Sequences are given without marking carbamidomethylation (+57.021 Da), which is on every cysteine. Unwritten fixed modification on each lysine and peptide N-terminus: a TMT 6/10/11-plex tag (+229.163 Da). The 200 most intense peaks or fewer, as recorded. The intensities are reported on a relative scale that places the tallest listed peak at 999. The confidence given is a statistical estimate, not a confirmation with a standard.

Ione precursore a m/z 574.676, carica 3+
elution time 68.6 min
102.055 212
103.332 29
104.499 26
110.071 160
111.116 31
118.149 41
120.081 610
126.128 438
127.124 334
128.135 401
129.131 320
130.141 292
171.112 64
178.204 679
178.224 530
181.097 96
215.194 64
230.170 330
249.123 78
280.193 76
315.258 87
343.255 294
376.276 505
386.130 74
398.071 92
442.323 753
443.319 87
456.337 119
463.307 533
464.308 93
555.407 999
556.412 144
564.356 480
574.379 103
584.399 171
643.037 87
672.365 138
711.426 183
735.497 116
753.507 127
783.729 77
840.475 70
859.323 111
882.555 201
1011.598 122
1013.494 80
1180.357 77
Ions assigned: 102.06 immonium E; 120.08 immonium F; 126.13 reporter; 127.12 reporter; 128.14 reporter; 129.13 reporter; 130.14 reporter; 230.17 tag ion; 249.12 internal FT; 315.26 a1; 343.26 b1; 376.28 y1; 442.32 b2; 463.31 y2; 464.31 y2 13C; 555.41 b3; 556.41 b3 13C; 564.36 y3; 711.43 y4; 735.50 b5-H2O; 753.51 b5; 840.48 y5; 882.56 b6; 1011.60 b7
Peptide matches:
  LVLPTEEFTSK 99%
Mods: only the fixed ones; Formula: C74[13C]8H134N14[15N]2O23; Monoisotopic mass: 1721.0017 Da; Explained intensity: 72%; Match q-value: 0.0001; From protein: von Willebrand factor A domain-containing protein 8 (Vwa8, Q8CC88); Location: 1204-1214; Protein's organism: Mus musculus; Measured neutral mass: 1721.006 Da; Residues the ladder does not order: P4-T5

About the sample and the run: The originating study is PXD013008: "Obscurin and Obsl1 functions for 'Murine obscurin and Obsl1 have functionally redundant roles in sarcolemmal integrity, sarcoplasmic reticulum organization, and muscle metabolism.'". The sample was obtained from Mus musculus. Experimental condition: run type: fraction series; material: tibialis anterior muscle. The peptides come from proteins digested with trypsin. Instrument: LTQ Orbitrap Elite; fragmentation: HCD.